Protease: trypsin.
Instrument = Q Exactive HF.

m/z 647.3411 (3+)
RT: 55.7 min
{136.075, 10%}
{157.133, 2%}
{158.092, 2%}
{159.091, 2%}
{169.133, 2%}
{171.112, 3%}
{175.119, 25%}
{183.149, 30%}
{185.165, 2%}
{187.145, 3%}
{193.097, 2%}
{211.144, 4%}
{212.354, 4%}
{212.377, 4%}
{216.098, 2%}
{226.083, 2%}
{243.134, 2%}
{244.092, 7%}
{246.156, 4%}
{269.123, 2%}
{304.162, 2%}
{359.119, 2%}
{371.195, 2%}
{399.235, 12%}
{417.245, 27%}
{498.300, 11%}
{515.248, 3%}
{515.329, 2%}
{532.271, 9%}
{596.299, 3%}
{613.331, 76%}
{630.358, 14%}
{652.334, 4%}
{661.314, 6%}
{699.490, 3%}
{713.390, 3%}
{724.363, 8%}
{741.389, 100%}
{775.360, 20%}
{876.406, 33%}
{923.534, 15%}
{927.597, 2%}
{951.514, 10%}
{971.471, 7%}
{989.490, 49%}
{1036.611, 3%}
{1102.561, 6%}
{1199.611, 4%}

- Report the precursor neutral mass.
  The neutral mass is 1939.001 Da, from (m/z − 1.00728) × 3.

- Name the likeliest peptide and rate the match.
  RLEVDQPILTNEDLER
Confidence in the match: secure, 99%

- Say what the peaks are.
  y1-NH3: 158.092
y1: 175.119
internal PI-CO: 183.149
internal PI: 211.144
internal TN: 216.098
internal LE: 243.134
internal DQ: 244.092
y2: 304.162
internal NED: 359.119
b6^2+: 371.195
b3: 399.235
y3: 417.245
b4: 498.300
y4-NH3: 515.248
y4: 532.271
b5-NH3: 596.299
b5: 613.331
y5: 661.314
a6: 713.390
b6-NH3: 724.363
b6: 741.389
y6: 775.360
y7: 876.406
y8-H2O: 971.471
y8: 989.490

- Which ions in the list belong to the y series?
  y1, y2, y3, y4, y5, y6, y7 and y8.

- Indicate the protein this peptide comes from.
  Glutamate synthase [NADPH] large chain (HYPDE_36873, N0BF47, Hyphomicrobium denitrificans), residues 591 to 606.